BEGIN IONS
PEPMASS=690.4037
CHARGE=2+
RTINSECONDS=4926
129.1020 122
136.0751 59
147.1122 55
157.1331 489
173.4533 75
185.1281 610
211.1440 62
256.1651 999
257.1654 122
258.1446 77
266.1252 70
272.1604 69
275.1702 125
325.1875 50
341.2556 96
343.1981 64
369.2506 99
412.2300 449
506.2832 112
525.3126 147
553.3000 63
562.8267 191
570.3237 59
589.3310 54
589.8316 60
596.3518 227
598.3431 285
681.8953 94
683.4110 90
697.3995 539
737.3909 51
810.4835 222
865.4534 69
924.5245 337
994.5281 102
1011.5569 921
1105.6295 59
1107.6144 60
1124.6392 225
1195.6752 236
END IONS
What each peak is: 129.1020 is y1-H2O | 147.1122 is y1 | 157.1331 is a2 | 185.1281 is b2 | 256.1651 is b3 | 258.1446 is y2-NH3 | 266.1252 is HQ internal | 272.1604 is ALS internal | 275.1702 is y2 | 341.2556 is a4 | 369.2506 is b4 | 412.2300 is y3 | 506.2832 is y9++ | 525.3126 is y4 | 553.3000 is b6-NH3 | 562.8267 is y10++ | 570.3237 is b6 | 589.3310 is y11-H2O++ | 589.8316 is y11-NH3++ | 596.3518 is y5 | 598.3431 is y11++ | 681.8953 is parent-NH3++ | 683.4110 is b7 | 697.3995 is y6 | 810.4835 is y7 | 924.5245 is y8 | 994.5281 is y9-NH3 | 1011.5569 is y9 | 1105.6295 is b11 | 1107.6144 is y10-NH3 | 1124.6392 is y10 | 1195.6752 is y11
Suggested sequence: ALALSNLTAIHQK
Reliability: almost certain, 99%
Alternatives: n/a
Elemental formula: C61H106N18O18
Calculated monoisotopic mass: 1378.7932 Da
Precursor mass error: -0.3 ppm
Matched intensity: 93%
Bonds covered: 11 of 12
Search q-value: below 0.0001

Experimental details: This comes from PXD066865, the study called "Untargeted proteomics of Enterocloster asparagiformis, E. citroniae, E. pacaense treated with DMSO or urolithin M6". The sample: material: cell lysate; treatment: vehicle (DMSO); time: 4 h. For digestion, trypsin was used. For these measurements the instrument was Orbitrap Fusion.